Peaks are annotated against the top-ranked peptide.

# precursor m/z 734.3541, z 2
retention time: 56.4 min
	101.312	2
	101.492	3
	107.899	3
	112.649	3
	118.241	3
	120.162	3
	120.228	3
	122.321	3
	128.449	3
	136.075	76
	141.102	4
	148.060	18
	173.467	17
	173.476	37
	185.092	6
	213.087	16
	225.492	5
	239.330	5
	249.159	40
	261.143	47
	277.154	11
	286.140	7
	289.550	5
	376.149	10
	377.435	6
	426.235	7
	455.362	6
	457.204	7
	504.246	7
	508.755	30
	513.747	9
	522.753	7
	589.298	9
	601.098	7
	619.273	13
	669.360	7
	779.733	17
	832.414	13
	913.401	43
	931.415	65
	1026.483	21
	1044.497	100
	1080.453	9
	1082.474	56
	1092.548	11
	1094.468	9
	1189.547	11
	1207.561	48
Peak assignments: 148.060 -> y1+, 261.143 -> y2+, 1092.548 -> y9+, 213.087 -> b2+, 376.149 -> b3+, 619.273 -> b5+, 931.415 -> b8+, 1044.497 -> b9+, 522.753 -> b9++, 1207.561 -> b10+, 832.414 -> y7-NH3+, 913.401 -> b8-H2O+, 457.204 -> b8-H2O++, 1026.483 -> b9-H2O+, 513.747 -> b9-H2O++, 1189.547 -> b10-H2O+, 185.092 -> a2+, 249.159 -> internal IY-CO, 277.154 -> internal IY, 426.235 -> internal PNTI, 504.246 -> internal PYDK, 589.298 -> internal PNTIY, 136.075 -> Imm-Y
Peptide candidates:
  DPYDKPNTIYIE | confident, 99%
PTMs: none | Calculated monoisotopic mass: 1466.6929 Da | Mass error: +0.5 ppm | Source protein: Sortilin-related receptor (SORL1, Q92673) | Protein positions: 256-267 | Protein's organism: Homo sapiens | Measured neutral mass: 1466.694 Da

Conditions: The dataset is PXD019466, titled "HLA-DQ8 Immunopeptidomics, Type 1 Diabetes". The sample analysed here came from Homo sapiens. The sample: material: B lymphoblastoid cells (EBV-transformed), HLA-DQ8 immunopurified peptides; extract: anti-HLA-DQ immunoaffinity, acid elution. Protease digestion: not performed. Instrument | Orbitrap Fusion.